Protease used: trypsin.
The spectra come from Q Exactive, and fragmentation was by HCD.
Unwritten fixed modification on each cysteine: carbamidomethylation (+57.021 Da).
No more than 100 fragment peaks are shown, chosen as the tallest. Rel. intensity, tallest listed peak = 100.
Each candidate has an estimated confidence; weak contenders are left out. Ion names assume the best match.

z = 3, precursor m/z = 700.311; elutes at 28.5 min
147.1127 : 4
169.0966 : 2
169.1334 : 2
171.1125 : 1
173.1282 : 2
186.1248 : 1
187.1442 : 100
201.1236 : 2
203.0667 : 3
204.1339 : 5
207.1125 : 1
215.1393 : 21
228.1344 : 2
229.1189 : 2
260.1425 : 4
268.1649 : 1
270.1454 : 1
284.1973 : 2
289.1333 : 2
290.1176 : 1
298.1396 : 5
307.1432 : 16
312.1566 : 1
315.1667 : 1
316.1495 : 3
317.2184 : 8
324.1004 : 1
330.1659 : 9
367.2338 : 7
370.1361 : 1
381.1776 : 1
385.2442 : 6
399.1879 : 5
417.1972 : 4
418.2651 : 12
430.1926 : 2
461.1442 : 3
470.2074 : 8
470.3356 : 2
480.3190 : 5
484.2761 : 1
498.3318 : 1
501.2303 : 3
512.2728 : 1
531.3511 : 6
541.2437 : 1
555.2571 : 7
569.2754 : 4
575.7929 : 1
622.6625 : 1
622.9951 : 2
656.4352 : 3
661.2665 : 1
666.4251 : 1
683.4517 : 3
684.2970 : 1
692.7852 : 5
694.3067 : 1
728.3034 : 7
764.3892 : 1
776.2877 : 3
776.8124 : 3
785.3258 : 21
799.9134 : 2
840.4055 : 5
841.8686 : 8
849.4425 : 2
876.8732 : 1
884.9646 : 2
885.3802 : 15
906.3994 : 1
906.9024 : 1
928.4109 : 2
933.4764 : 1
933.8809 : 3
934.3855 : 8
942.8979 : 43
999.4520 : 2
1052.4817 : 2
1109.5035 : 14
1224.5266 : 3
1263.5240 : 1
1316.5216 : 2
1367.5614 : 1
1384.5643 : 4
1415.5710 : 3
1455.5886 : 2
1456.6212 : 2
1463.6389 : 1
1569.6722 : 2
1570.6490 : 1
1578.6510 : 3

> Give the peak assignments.
147.1127 = y1; 173.1282 = int(SI-CO); 187.1442 = a2; 201.1236 = int(SI); 203.0667 = int(DS); 215.1393 = b2; 228.1344 = int(IN); 229.1189 = int(LD); 289.1333 = y2-H2O; 290.1176 = y2-NH3; 298.1396 = int(LDS-H2O); 307.1432 = y2; 312.1566 = b3-H2O; 315.1667 = int(SIN); 316.1495 = int(LDS); 324.1004 = int(YC); 330.1659 = b3; 399.1879 = b4-H2O; 417.1972 = b4; 430.1926 = int(DSIN); 461.1442 = int(NACD); 470.2074 = y3; 512.2728 = b5-H2O; 555.2571 = y9^2; 569.2754 = y4; 684.2970 = y5; 692.7852 = y11^2; 694.3067 = prec-H2O^3; 728.3034 = y12^2; 776.8124 = y13-NH3^2; 785.3258 = y13^2; 840.4055 = y6; 841.8686 = y14^2; 876.8732 = y15-NH3^2; 885.3802 = y15^2; 934.3855 = y16-NH3^2; 942.8979 = y16^2; 1052.4817 = y8; 1109.5035 = y9; 1224.5266 = y10; 1384.5643 = y11; 1455.5886 = y12

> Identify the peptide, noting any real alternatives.
TLDSINACDGPDRDVYCK
ID confidence: 99%

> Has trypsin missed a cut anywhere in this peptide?
1, located after R13.

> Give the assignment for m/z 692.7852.
m/z 692.7852 = y11^2; the last 11 residues (CDGPDRDVYCK), charge 2+.